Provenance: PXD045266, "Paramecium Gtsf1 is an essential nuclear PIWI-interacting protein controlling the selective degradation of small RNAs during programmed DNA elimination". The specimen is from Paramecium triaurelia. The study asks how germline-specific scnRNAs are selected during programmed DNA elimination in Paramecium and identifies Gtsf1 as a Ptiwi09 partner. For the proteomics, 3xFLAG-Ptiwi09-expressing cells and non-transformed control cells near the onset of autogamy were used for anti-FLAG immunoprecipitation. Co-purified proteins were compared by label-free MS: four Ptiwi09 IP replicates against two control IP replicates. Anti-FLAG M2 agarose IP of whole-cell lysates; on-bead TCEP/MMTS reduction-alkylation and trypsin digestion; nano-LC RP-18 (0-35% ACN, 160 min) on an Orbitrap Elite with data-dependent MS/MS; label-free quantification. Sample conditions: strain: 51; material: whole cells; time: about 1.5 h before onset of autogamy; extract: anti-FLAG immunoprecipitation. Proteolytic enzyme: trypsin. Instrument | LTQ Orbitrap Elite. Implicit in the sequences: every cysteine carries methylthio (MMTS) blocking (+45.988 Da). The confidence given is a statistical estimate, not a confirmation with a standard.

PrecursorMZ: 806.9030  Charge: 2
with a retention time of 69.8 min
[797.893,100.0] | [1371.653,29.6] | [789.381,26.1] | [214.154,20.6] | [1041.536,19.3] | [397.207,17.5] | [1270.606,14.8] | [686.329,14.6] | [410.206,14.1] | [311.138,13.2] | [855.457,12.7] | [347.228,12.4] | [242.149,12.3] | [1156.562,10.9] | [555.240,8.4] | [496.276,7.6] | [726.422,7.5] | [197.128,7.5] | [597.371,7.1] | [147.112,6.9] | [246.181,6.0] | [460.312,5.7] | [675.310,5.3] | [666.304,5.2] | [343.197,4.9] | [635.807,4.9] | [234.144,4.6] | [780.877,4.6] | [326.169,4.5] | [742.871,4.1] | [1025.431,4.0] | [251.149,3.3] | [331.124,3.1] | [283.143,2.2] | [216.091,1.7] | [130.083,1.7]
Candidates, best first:
  QLTNDWEEHLTVK: 99%
Mods: none; Theoretical neutral mass: 1611.7893 Da; Explained intensity: 73%; Bonds covered: 11 of 12; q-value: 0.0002; Observed mass: 1611.791 Da
Assignments:
- 147.112: y1
- 214.154: a2
- 242.149: b2
- 246.181: y2
- 251.149: int. HL
- 326.169: b3-17
- 331.124: int. TND
- 343.197: b3
- 347.228: y3
- 460.312: y4
- 555.240: b5-17
- 597.371: y5
- 635.807: y10^2
- 675.310: b11-18^2
- 686.329: y11^2
- 742.871: y12^2
- 797.893: prec-18^2
- 855.457: y7
- 1041.536: y8
- 1156.562: y9
- 1270.606: y10
- 1371.653: y11